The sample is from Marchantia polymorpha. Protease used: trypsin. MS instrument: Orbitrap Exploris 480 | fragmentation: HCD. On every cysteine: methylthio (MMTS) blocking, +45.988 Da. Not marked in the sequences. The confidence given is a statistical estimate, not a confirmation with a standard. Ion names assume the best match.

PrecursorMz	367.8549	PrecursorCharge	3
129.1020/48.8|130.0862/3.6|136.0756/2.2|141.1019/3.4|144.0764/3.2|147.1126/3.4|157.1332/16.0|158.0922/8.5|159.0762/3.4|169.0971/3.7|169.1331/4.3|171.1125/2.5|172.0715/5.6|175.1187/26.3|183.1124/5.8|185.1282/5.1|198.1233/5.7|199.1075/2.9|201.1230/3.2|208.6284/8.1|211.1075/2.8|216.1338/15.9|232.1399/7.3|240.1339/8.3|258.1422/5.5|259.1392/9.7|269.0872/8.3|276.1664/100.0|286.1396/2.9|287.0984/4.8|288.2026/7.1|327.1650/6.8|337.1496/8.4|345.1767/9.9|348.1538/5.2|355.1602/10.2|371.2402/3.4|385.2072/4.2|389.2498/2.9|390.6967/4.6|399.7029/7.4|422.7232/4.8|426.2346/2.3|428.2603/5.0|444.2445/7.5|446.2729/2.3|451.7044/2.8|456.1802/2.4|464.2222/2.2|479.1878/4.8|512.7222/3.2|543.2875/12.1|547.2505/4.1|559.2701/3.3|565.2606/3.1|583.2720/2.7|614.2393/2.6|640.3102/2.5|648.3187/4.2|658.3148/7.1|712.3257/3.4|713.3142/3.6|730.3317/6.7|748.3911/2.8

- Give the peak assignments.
  158.0922,y1-NH3+
171.1125,int(GI)
175.1187,y1+
198.1233,b2-H2O+
199.1075,b2-NH3+
216.1338,b2+
240.1339,int(KE-H2O)
258.1422,int(KE)
259.1392,y2-NH3+
276.1664,y2+
327.1650,b3-H2O+
345.1767,b3+
348.1538,b7-H2O++
371.2402,y3-H2O+
389.2498,y3+
426.2346,b4-H2O+
428.2603,y4-H2O+
444.2445,b4+
446.2729,y4+
464.2222,b9++
543.2875,y5+
559.2701,b5+
640.3102,y6-H2O+
658.3148,y6+
713.3142,b7+

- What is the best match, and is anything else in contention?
  SKEVDD[Dehydrated]GITR (confidence 85%); something unlisted (confidence 15%)